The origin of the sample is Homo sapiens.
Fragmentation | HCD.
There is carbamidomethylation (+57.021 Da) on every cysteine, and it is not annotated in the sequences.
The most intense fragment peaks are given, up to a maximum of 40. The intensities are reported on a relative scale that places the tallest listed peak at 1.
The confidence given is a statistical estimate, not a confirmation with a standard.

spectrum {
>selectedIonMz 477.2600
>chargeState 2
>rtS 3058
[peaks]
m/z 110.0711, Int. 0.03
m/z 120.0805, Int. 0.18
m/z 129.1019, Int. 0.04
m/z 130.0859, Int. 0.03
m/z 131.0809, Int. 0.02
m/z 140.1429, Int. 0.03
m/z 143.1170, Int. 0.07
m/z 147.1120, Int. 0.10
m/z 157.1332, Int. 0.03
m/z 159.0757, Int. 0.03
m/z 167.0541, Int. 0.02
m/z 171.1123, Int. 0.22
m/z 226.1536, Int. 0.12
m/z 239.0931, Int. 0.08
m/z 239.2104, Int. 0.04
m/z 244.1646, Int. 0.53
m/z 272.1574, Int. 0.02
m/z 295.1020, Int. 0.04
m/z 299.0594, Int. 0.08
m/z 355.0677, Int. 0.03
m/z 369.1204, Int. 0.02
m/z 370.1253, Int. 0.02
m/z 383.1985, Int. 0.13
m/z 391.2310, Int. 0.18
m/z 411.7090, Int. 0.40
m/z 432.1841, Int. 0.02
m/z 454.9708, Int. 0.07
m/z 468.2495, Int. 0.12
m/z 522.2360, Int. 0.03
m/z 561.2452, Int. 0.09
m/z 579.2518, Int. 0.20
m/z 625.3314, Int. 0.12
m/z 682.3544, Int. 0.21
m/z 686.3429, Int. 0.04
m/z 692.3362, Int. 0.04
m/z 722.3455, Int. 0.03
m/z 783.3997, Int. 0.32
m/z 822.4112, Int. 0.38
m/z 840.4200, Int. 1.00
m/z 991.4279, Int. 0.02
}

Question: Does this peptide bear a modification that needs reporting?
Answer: The answer is no.

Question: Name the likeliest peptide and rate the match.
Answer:
#1 IGTGSFFPK | 90%

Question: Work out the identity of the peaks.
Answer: immonium F 120.0805; y1-H2O 129.1019; y1-NH3 130.0859; internal-GT-CO 131.0809; a2 143.1170; y1 147.1120; internal-GT 159.0757; b2 171.1123; y2-H2O 226.1536; y2 244.1646; b3 272.1574; y7-H2O++ 383.1985; y3 391.2310; y8-H2O++ 411.7090; parent-H2O++ 468.2495; y5 625.3314; y6 682.3544; b7-H2O 692.3362; y7 783.3997; y8-H2O 822.4112; y8 840.4200

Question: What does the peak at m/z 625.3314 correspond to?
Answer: m/z 625.3314 is due to y5, that is, the last 5 residues (SFFPK), charge 1+.

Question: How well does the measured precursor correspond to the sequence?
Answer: Error in ppm: +3.8 (calculated m/z 477.2582).